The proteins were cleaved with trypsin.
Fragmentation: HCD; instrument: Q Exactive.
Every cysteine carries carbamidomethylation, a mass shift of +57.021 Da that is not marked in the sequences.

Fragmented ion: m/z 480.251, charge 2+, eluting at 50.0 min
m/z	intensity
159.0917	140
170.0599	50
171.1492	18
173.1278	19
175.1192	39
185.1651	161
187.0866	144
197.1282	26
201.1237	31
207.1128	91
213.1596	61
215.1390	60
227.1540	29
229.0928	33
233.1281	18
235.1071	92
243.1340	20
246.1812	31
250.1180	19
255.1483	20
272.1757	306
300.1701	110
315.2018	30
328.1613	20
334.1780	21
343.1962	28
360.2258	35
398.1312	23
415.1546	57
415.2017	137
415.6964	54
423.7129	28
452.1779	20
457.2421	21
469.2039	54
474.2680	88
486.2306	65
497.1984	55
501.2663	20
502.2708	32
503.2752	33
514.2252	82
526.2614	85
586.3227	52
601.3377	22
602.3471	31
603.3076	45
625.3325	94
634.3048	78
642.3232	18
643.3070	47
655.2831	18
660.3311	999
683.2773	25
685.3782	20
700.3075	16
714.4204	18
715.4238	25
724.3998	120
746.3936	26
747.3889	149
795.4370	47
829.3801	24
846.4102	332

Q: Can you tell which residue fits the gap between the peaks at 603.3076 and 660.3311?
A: A residue mass of 57.0215, that of glycine (G), matches the observed gap of 57.0235.

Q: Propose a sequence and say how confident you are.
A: LWGENNVK
Confidence: very high

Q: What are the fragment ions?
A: y2 at 246.1812; y3 at 360.2258; y4 at 474.2680; y5 at 603.3076; y6 at 660.3311; y7 at 846.4102; y7^2 at 423.7129; b2 at 300.1701; b4 at 486.2306; y3-NH3 at 343.1962; y4-NH3 at 457.2421; y6-H2O at 642.3232; y6-NH3 at 643.3070; y7-NH3 at 829.3801; y7-NH3^2 at 415.2017; a2 at 272.1757; int NN at 229.0928; int NNV at 328.1613; int GENN at 415.1546; immonium W at 159.0917